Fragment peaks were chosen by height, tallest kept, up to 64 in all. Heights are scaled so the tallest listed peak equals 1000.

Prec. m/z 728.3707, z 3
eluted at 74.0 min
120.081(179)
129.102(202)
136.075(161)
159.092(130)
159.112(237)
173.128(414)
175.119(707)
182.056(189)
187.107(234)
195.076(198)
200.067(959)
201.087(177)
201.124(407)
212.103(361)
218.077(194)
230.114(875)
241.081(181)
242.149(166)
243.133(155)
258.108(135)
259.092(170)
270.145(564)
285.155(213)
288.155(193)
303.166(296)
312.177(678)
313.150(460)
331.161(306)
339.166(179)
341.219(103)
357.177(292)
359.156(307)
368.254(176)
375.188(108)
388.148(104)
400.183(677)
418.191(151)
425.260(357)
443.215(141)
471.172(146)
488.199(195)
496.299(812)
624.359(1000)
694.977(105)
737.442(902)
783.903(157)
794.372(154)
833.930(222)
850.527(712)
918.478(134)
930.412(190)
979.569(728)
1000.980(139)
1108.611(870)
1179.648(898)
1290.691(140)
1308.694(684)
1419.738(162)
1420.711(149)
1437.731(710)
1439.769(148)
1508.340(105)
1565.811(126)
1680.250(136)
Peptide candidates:
* (+43.01)-SSLSVTQEEAEELLQALHR (prob. 99%)
Chemical formula: C91H151N27O35; Bond coverage: 16 of 18; Precursor neutral mass: 2182.090 Da; Residues the ladder does not order: S1-S2, T6-Q7
Fragment ions: 159.112 is internal SV-CO | 173.128 is internal SL-CO | 175.119 is y1 | 187.107 is internal SV | 200.067 is b2-H2O | 201.087 is internal EA | 201.124 is internal SL | 212.103 is internal TQ-H2O | 218.077 is b2 | 230.114 is internal TQ | 241.081 is internal EE-H2O | 242.149 is internal LQ | 243.133 is internal EL | 258.108 is internal QE | 259.092 is internal EE | 270.145 is internal SLS-H2O | 288.155 is internal SLS | 303.166 is a3 | 312.177 is y2 | 313.150 is b3-H2O | 331.161 is b3 | 359.156 is internal TQE | 400.183 is b4-H2O | 418.191 is b4 | 425.260 is y3 | 443.215 is internal AEEL | 488.199 is internal TQEE | 496.299 is y4 | 624.359 is y5 | 737.442 is y6 | 833.930 is y14^2 | 850.527 is y7 | 979.569 is y8 | 1108.611 is y9 | 1179.648 is y10 | 1290.691 is y11-H2O | 1308.694 is y11 | 1420.711 is y12-NH3 | 1437.731 is y12

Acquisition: The analysed material came from Homo sapiens. Experimental condition: clinical group: histologically normal; time: adult; material: monocytes; extract: basic reversed-phase peptide fractionation; method: basic reversed-phase fractionation, LTQ Orbitrap Elite; fraction: 12. Fragmentation type: HCD.